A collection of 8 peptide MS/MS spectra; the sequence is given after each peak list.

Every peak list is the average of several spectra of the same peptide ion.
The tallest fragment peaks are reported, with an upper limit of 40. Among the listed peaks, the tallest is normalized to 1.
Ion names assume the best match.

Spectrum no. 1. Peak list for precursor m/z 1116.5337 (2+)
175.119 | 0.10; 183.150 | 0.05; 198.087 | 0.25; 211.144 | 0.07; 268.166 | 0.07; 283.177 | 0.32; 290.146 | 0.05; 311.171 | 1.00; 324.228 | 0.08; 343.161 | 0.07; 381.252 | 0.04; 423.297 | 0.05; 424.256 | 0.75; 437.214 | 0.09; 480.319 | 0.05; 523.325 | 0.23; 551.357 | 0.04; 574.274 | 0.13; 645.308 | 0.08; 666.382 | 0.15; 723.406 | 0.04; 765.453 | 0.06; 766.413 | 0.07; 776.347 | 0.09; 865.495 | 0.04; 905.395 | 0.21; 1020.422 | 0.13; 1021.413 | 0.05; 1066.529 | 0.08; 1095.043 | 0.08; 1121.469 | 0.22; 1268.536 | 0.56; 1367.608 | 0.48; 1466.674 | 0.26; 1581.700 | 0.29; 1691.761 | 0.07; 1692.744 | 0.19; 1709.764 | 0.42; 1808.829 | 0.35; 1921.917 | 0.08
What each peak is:
m/z 175.119: y1
m/z 1367.608: y11
m/z 1466.674: y12
m/z 1581.700: y13
m/z 1709.764: y14
m/z 211.144: b2
m/z 1121.469: y9-NH3
m/z 1691.761: y14-H2O
m/z 1692.744: y14-NH3
m/z 1808.829: b16-NH3
m/z 183.150: a2
m/z 343.161: QDV internal
Interpretation: LPSQPQDVQTLWSTEDMTR
Conf.: very likely, 90%

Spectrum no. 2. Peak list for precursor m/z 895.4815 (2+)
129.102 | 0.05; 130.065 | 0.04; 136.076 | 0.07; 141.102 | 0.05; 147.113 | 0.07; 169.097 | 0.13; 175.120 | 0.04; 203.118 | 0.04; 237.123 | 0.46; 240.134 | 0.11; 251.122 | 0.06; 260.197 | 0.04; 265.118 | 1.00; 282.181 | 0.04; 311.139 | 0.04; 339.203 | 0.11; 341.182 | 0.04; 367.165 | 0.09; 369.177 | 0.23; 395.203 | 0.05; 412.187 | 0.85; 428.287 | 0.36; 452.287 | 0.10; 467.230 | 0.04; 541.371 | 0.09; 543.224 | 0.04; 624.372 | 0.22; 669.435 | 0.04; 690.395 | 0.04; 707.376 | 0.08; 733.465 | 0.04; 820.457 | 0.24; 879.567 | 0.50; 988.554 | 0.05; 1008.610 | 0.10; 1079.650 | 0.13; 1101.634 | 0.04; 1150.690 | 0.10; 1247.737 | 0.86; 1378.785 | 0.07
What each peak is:
m/z 147.113: y1
m/z 260.197: y2
m/z 428.287: y4
m/z 541.371: y5
m/z 669.435: y6
m/z 879.567: y8
m/z 1008.610: y9
m/z 1079.650: y10
m/z 1150.690: y11
m/z 1247.737: y12
m/z 624.372: y12++
m/z 1378.785: y13
m/z 265.118: b2
m/z 412.187: b3
m/z 543.224: b4
m/z 129.102: y1-H2O
m/z 237.123: a2
m/z 141.102: PA-CO internal
m/z 169.097: PA internal
m/z 240.134: PAA internal
m/z 282.181: LPA internal
m/z 311.139: YF internal
m/z 339.203: PLQ internal
m/z 369.177: PAAE internal
m/z 452.287: PLQL internal
m/z 136.076: Imm-Y
Interpretation: TYFMPAAEPLQLPAIK
Conf.: near certain, 99%

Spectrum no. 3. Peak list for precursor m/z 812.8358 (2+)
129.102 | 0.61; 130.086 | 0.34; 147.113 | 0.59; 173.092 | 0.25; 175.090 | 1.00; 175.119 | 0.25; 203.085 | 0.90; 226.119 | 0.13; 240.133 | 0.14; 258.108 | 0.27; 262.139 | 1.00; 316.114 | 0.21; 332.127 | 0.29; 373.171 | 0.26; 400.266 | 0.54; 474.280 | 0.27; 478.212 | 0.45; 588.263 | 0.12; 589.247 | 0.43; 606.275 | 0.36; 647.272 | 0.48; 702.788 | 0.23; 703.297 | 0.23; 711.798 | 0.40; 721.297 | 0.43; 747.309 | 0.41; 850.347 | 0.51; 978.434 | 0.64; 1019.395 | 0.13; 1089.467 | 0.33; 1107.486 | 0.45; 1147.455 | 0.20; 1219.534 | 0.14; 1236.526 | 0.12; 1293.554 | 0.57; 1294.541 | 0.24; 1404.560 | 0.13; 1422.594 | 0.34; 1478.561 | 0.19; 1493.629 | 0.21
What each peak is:
m/z 147.113: y1
m/z 262.139: y2
m/z 478.212: y4
m/z 606.275: y5
m/z 721.297: y6
m/z 850.347: y7
m/z 978.434: y8
m/z 1107.486: y9
m/z 1236.526: y10
m/z 1293.554: y11
m/z 647.272: y11++
m/z 1422.594: y12
m/z 711.798: y12++
m/z 1493.629: y13
m/z 747.309: y13++
m/z 203.085: b2
m/z 332.127: b3
m/z 1019.395: b9
m/z 1147.455: b10
m/z 1478.561: b13
m/z 129.102: y1-H2O
m/z 130.086: y1-NH3
m/z 373.171: y3-H2O
m/z 588.263: y5-H2O
m/z 589.247: y5-NH3
m/z 703.297: y6-H2O
m/z 1089.467: y9-H2O
m/z 1404.560: y12-H2O
m/z 702.788: y12-H2O++
m/z 175.090: a2
m/z 258.108: AEG internal
m/z 316.114: EGE internal
m/z 1294.541: y11 M+1
Interpretation: MAEGEEKEDQSEDK
Conf.: near certain, 99%

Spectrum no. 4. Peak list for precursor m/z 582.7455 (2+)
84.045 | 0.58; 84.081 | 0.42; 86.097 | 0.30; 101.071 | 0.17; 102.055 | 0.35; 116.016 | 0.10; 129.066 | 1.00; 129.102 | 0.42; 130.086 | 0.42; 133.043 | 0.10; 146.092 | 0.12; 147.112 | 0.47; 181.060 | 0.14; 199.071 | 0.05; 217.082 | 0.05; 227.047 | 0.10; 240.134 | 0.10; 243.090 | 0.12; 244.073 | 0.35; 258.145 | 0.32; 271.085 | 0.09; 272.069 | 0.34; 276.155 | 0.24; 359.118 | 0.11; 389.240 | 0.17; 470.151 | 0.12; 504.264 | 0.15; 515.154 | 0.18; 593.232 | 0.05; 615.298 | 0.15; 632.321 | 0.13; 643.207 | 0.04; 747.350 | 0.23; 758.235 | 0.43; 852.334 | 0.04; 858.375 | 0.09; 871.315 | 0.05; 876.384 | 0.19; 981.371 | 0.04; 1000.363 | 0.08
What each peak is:
m/z 147.112: y1
m/z 276.155: y2
m/z 389.240: y3
m/z 504.264: y4
m/z 632.321: y5
m/z 747.350: y6
m/z 876.384: y7
m/z 129.102: y1-H2O
m/z 130.086: y1-NH3
m/z 258.145: y2-H2O
m/z 615.298: y5-NH3
m/z 858.375: y7-H2O
m/z 271.085: b2-H2O
m/z 272.069: b2-NH3
m/z 515.154: b4-H2O
m/z 643.207: b5-H2O
m/z 758.235: b6-H2O
m/z 871.315: b7-H2O
m/z 1000.363: b8-H2O
m/z 101.071: a1
m/z 359.118: DQD internal
m/z 84.045: Imm-E-H2O
m/z 84.081: Imm-K-NH3
m/z 86.097: Imm-L/I
m/z 102.055: Imm-E
m/z 133.043: Imm-C(cam)
Interpretation: QC[+57.0215]EDQDLEK
Conf.: near certain, 99%

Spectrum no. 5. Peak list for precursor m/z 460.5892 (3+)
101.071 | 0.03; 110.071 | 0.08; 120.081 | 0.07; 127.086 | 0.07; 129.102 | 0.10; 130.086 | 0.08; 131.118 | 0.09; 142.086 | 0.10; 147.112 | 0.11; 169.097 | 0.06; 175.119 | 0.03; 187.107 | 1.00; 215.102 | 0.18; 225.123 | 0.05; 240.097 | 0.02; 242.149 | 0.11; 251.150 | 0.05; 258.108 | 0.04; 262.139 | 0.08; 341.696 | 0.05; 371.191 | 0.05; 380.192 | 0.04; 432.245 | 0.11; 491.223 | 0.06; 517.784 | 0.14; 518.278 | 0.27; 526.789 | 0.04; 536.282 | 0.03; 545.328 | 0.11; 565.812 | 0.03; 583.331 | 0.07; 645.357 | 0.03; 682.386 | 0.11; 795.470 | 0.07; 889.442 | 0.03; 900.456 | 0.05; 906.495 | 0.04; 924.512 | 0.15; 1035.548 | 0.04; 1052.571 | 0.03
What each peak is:
m/z 147.112: y1
m/z 262.139: y2
m/z 432.245: y4
m/z 545.328: y5
m/z 682.386: y6
m/z 341.696: y6++
m/z 795.470: y7
m/z 924.512: y8
m/z 1052.571: y9
m/z 526.789: y9++
m/z 583.331: y10++
m/z 215.102: b2
m/z 129.102: y1-H2O
m/z 130.086: y1-NH3
m/z 906.495: y8-H2O
m/z 1035.548: y9-NH3
m/z 517.784: y9-H2O++
m/z 518.278: y9-NH3++
m/z 187.107: a2
m/z 240.097: QE-H2O internal
m/z 242.149: IQ internal
m/z 251.150: LH internal
m/z 258.108: QE internal
m/z 371.191: IQE internal
m/z 380.192: ELH internal
m/z 101.071: Imm-Q
m/z 110.071: Imm-H
Interpretation: DVIQELHIGLDK
Conf.: near certain, 99%

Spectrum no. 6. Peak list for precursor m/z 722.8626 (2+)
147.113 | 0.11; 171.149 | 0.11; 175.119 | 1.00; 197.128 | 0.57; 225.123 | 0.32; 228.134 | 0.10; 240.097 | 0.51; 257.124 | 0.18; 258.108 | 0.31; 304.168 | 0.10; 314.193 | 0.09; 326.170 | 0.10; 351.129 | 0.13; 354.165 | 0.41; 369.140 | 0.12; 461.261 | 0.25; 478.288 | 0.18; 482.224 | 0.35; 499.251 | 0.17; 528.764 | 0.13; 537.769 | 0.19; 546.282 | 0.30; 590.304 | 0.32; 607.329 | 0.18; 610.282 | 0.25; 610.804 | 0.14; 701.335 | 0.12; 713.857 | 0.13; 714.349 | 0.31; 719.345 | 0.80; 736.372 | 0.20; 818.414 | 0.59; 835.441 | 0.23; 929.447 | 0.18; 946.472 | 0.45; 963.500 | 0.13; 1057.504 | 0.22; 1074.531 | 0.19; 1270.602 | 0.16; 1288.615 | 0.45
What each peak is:
m/z 175.119: y1
m/z 478.288: y3
m/z 607.329: y4
m/z 736.372: y5
m/z 835.441: y6
m/z 963.500: y7
m/z 546.282: y8++
m/z 610.804: y9++
m/z 225.123: b2
m/z 354.165: b3
m/z 482.224: b4
m/z 610.282: b5
m/z 1270.602: b10
m/z 314.193: y2-NH3
m/z 461.261: y3-NH3
m/z 590.304: y4-NH3
m/z 719.345: y5-NH3
m/z 818.414: y6-NH3
m/z 946.472: y7-NH3
m/z 1074.531: y8-NH3
m/z 537.769: y8-NH3++
m/z 197.128: a2
m/z 326.170: a3
m/z 713.857: parent-H2O++
m/z 714.349: parent-NH3++
m/z 228.134: QV internal
m/z 240.097: EQ-H2O internal
m/z 257.124: QQ internal
m/z 258.108: EQ internal
m/z 499.251: LEQQ internal
Interpretation: Q[-17.0265]LEQQVEEFRR
Conf.: near certain, 99%

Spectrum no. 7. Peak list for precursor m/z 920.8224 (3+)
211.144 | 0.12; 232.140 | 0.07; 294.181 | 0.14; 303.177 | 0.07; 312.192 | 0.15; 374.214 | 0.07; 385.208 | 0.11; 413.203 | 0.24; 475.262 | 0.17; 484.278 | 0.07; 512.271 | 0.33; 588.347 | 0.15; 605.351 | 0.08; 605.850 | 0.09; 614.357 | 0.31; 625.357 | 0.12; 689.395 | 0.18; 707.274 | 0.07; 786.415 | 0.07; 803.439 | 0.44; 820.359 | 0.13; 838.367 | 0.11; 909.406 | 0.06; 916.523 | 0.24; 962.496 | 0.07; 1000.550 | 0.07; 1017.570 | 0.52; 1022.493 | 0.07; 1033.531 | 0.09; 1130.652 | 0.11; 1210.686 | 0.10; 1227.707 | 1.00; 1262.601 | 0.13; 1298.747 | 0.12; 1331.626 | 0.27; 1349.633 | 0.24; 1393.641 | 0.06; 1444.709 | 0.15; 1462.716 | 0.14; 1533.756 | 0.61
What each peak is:
m/z 232.140: y2
m/z 303.177: y3
m/z 374.214: y4
m/z 475.262: y5
m/z 588.347: y6
m/z 689.395: y7
m/z 803.439: y8
m/z 916.523: y9
m/z 1017.570: y10
m/z 1130.652: y11
m/z 1227.707: y12
m/z 614.357: y12++
m/z 1298.747: y13
m/z 413.203: b4
m/z 512.271: b5
m/z 625.357: b6
m/z 962.496: b9
m/z 1033.531: b10
m/z 1262.601: b12
m/z 1349.633: b13
m/z 1462.716: b14
m/z 1533.756: b15
m/z 786.415: y8-NH3
m/z 1000.550: y10-NH3
m/z 1210.686: y12-NH3
m/z 605.351: y12-H2O++
m/z 1331.626: b13-H2O
m/z 1444.709: b14-H2O
m/z 385.208: a4
m/z 484.278: a5
m/z 211.144: PI internal
m/z 294.181: PIT-H2O internal
m/z 312.192: PIT internal
m/z 605.850: y12-H2O++ M+1
Interpretation: Q[-17.0265]STLVIAEHANDSLAPITLNTITAAGR
Conf.: near certain, 99%

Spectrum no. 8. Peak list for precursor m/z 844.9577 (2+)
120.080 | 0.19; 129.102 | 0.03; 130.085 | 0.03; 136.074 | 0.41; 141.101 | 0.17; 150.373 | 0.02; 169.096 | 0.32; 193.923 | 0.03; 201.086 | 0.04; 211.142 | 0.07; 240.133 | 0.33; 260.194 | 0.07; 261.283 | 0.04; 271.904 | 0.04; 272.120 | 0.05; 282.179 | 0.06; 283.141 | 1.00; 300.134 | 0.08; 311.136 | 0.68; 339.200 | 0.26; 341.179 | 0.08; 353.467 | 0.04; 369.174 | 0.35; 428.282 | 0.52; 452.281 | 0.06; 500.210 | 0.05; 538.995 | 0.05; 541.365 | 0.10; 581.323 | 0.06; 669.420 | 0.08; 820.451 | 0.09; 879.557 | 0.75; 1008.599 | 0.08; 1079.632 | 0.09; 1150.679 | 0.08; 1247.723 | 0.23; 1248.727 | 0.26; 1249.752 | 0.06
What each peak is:
m/z 260.194: y2
m/z 428.282: y4
m/z 541.365: y5
m/z 669.420: y6
m/z 879.557: y8
m/z 1008.599: y9
m/z 1079.632: y10
m/z 1150.679: y11
m/z 1247.723: y12
m/z 311.136: b2
m/z 129.102: y1-H2O
m/z 130.085: y1-NH3
m/z 283.141: a2
m/z 141.101: PA-CO internal
m/z 169.096: PA internal
m/z 201.086: AE internal
m/z 211.142: PL internal
m/z 240.133: PAA internal
m/z 272.120: AAE internal
m/z 282.179: LPA internal
m/z 300.134: MPA internal
m/z 339.200: PLQ internal
m/z 369.174: PAAE internal
m/z 452.281: PLQL internal
m/z 120.080: Imm-F
m/z 136.074: Imm-Y
m/z 1248.727: y12 M+1
Interpretation: YFMPAAEPLQLPAIK
Conf.: near certain, 99%

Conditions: The specimen is from Mus musculus. The fragments were produced by HCD.